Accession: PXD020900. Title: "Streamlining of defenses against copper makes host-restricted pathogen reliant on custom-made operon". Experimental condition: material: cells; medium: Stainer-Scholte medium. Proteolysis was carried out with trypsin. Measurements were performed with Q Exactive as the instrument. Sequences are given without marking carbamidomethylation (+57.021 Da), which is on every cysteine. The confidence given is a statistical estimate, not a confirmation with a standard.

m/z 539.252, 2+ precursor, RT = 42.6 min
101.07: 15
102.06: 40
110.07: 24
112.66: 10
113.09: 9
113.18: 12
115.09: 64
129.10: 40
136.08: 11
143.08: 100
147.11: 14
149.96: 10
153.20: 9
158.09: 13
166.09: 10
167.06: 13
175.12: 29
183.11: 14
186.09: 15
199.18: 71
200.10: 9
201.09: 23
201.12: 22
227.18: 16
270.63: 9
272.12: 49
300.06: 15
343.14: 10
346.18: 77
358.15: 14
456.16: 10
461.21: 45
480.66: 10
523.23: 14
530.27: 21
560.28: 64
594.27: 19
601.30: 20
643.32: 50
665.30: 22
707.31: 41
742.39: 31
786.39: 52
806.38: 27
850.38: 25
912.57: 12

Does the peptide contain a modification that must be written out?
Yes, modified as follows: oxidation on M5.

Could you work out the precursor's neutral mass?
The calculation (m/z − 1.00728) × 2 returns 1076.489 Da.

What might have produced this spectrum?
AAEVM(+15.99)VDGNR
P(correct): 0.99

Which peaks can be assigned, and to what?
102.06 is imm. E; 115.09 is a2; 143.08 is b2; 158.09 is y1-NH3; 175.12 is y1; 201.09 is internal AE; 272.12 is b3; 346.18 is y3; 461.21 is y4; 560.28 is y5; 643.32 is y6-CH4SO; 707.31 is y6; 742.39 is y7-CH4SO; 806.38 is y7

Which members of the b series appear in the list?
b2 and b3.

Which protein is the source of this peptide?
Diaminopimelate decarboxylase (lysA, A0ABR4RG61), residues 399 to 408.

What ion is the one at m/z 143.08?
m/z 143.08 is identified as b2, representing the first 2 residues (AA), charge 1+.

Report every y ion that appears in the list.
y1, y3, y4, y5, y6 and y7.